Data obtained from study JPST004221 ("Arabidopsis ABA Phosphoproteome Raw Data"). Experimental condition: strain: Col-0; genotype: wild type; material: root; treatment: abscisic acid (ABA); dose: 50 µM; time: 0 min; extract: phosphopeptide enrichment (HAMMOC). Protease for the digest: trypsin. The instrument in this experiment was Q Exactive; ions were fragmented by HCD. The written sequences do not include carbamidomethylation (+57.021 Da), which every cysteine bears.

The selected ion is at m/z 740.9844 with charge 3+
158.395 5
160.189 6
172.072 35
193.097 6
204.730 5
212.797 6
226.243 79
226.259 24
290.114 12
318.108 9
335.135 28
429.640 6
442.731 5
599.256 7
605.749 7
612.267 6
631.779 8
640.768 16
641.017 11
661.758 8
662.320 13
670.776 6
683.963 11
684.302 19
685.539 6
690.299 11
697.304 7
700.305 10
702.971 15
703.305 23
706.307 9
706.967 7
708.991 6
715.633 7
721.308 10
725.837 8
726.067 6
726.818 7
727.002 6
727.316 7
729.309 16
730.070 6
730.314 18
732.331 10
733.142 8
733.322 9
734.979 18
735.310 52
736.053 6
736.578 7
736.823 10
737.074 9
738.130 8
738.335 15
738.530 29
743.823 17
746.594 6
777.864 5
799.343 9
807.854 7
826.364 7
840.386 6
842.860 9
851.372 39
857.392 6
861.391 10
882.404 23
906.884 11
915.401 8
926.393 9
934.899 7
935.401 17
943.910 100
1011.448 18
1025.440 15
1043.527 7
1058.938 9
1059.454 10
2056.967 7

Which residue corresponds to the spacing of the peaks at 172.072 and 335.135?
Here the gap is 163.063, a match for tyrosine (Y) with its residue mass of 163.063.

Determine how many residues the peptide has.
The peptide is 20 residues long.

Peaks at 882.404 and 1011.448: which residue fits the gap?
A residue mass of 129.043, that of glutamate (E), matches the observed gap of 129.044.

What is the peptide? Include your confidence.
NGYGQSQSHNHEGYGQSQSR
ID confidence: confident

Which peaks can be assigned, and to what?
172.07 b2, 318.11 b3-NH3, 335.14 b3, 605.75 b11^2+, 631.78 y11^2+, 661.76 b12-NH3^2+, 662.32 y6, 683.96 y18^3+, 684.30 y18^3+ isotope, 700.31 y12^2+, 702.97 y19^3+, 703.31 y19^3+ isotope, 734.98 parent-H2O^3+, 735.31 b7, 743.82 y13^2+, 799.34 y14-NH3^2+, 807.85 y14^2+, 842.86 y15-NH3^2+, 851.37 y15^2+, 882.40 y8, 906.88 y16-NH3^2+, 915.40 y16^2+, 934.90 y17-H2O^2+, 935.40 y17-NH3^2+, 943.91 y17^2+, 1011.45 y9, 1025.44 y18^2+